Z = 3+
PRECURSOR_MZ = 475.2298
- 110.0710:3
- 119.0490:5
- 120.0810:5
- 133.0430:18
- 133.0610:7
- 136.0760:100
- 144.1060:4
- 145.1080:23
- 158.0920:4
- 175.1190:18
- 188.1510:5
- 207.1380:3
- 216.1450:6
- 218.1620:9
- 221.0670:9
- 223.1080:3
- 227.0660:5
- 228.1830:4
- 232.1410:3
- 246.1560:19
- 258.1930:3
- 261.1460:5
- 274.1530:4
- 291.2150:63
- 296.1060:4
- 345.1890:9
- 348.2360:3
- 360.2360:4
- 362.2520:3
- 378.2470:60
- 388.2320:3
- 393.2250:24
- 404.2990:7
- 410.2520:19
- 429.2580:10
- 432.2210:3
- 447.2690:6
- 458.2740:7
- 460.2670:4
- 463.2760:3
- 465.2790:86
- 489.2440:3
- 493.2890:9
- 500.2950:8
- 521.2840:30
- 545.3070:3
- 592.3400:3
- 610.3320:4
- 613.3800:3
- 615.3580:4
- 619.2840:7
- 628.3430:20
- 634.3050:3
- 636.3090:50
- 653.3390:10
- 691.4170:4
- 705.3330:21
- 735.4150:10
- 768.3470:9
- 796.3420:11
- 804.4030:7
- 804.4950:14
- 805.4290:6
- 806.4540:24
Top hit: [+144.1021]-TFQDC[+57.0215]YSSK[+144.1021]
Confidence: 99%
Also possible: n/a
PTMs: an iTRAQ 4-plex tag on the N-terminus, carbamidomethylation on C5 and an iTRAQ 4-plex tag on K9
Precursor error: -1.2 ppm
Cleavages seen: 8 of 8
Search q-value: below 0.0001
Residues the ladder does not order: none
Labelled peaks:
- 120.0810: immonium F
- 133.0430: immonium C(cam)
- 136.0760: immonium Y
- 145.1080: intact tag
- 218.1620: a1
- 246.1560: b1
- 291.2150: y1
- 360.2360: y2-H2O
- 378.2470: y2
- 393.2250: b2
- 447.2690: y3-H2O
- 465.2790: y3
- 493.2890: a3
- 521.2840: b3
- 610.3320: y4-H2O
- 619.2840: b4-NH3
- 628.3430: y4
- 636.3090: b4
- 768.3470: a5
- 796.3420: b5

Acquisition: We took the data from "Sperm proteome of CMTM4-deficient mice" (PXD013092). Derived from Mus musculus. Conditions of this sample: material: sperm; itraq mix: Cmtm4 knockout and wild type. Enzymatic digestion was performed using trypsin. Spectra from Q Exactive.